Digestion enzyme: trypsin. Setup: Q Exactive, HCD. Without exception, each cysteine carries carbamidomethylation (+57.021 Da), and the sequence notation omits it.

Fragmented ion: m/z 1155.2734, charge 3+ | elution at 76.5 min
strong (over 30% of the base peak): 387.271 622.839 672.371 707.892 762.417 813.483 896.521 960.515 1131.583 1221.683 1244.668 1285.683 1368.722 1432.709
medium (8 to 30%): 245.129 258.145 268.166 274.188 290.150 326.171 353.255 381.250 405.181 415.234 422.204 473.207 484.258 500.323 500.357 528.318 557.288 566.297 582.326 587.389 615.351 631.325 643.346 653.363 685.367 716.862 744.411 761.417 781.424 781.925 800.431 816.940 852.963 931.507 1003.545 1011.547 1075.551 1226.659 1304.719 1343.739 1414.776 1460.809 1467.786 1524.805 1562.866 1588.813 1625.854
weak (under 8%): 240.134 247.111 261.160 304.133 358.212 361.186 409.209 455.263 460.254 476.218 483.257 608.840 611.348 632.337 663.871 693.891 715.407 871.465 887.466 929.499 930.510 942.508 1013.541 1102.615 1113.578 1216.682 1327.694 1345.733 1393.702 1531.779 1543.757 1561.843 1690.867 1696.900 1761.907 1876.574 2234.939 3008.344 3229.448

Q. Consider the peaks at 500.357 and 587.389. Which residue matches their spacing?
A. A difference of 87.032 is observed; it matches serine (S), residue mass 87.032.

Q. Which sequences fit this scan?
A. FPLGISFPAGSGLVAFAAATGVM[Oxidation]PLDM[Oxidation]PESILVR (confidence 95%)

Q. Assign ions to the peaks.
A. 240.134: internal GIS-18 | 245.129: b(2) | 247.111: internal VM[Oxidation] | 258.145: internal GIS | 268.166: internal PLG | 274.188: y(2) | 290.150: internal AFA | 304.133: internal GVM[Oxidation] | 326.171: internal PLD | 358.212: b(3) | 361.186: internal AFAA | 381.250: internal PLGI | 387.271: y(3) | 405.181: internal TGVM[Oxidation] | 415.234: b(4) | 473.207: internal M[Oxidation]PLD | 483.257: internal PAGSGL | 500.323: a(5) | 500.357: y(4) | 528.318: b(5) | 587.389: y(5) | 611.348: y(11)-64^2+ | 615.351: b(6) | 643.346: y(11)^2+ | 716.862: y(12)^2+ | 744.411: b(7)-18 | 762.417: b(7) | 813.483: y(7) | 896.521: y(8)-64 | 930.510: b(9) | 942.508: y(8)-18 | 960.515: y(8) | 1011.547: y(9)-64 | 1075.551: y(9) | 1113.578: b(12)-18 | 1131.583: b(12) | 1221.683: y(11)-64 | 1226.659: b(13)-18 | 1244.668: b(13) | 1285.683: y(11) | 1343.739: b(14) | 1368.722: y(12)-64 | 1414.776: b(15) | 1432.709: y(12) | 1467.786: y(13)-64 | 1524.805: y(14)-64 | 1531.779: y(13) | 1561.843: b(16) | 1588.813: y(14) | 1625.854: y(15)-64 | 1696.900: y(16)-64

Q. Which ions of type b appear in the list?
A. b2, b3, b4, b5, b6, b7, b9, b12, b13, b14, b15 and b16.

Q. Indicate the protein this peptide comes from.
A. Aconitate hydratase B (acnB, B6EL27), residues 499 to 532.

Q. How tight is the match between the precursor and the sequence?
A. The calculated m/z comes out at 1155.2717, for an error of +1.5 ppm.